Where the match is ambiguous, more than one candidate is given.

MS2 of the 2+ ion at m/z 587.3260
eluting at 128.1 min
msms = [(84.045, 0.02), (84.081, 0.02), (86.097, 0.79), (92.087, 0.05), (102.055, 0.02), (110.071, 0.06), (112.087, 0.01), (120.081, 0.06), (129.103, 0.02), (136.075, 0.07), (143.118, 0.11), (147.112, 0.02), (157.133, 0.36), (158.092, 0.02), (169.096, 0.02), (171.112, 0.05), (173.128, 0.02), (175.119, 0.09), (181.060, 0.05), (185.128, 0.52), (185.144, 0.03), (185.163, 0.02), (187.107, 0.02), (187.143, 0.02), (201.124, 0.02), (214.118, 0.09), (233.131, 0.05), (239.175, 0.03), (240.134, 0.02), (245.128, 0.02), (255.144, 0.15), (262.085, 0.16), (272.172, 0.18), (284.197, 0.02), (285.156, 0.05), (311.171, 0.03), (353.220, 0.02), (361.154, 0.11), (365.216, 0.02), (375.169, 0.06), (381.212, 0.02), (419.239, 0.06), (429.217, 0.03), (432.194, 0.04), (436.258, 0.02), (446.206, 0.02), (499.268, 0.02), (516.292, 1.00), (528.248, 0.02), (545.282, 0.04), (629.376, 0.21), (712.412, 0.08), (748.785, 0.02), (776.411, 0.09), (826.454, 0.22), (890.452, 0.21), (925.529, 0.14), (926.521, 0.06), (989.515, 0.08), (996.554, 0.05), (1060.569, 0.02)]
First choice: LAVNM(+15.99)IPFPR
ID confidence: 0.99
Modifications: oxidation on M5 | Molecular formula: C54H88N14O13S | Precursor mass error: -0.1 ppm | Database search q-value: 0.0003 | Precursor neutral mass: 1172.637 Da | Stretches of unproven order: none
Labelled peaks:
86.097	immonium L/I
112.087	immonium R-NH3
120.081	immonium F
143.118	internal AV-CO
157.133	a2
158.092	y1-NH3
171.112	internal AV
175.119	y1
185.128	b2
214.118	internal VN
245.128	internal PF
255.144	y2-NH3
262.085	internal NM(+15.99)
272.172	y2
284.197	b3
285.156	internal AVN
361.154	internal VNM(+15.99)
375.169	internal NM(+15.99)I
381.212	b4-NH3
419.239	y3
499.268	y4-NH3
516.292	y4
528.248	b5-NH3
629.376	y5
712.412	y6-CH4SO
776.411	y6
826.454	y7-CH4SO
890.452	y7
925.529	y8-CH4SO
989.515	y8
1060.569	y9

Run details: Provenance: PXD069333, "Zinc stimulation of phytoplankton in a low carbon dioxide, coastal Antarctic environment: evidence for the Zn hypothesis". Sample conditions: organism: marine phytoplankton community (marine metagenome); material: seawater particulate biomass on GFF filter; setting: coastal Antarctic surface ocean, shipboard incubation; treatment: zinc. The peptides come from proteins digested with trypsin. The peptides were measured on Orbitrap Fusion.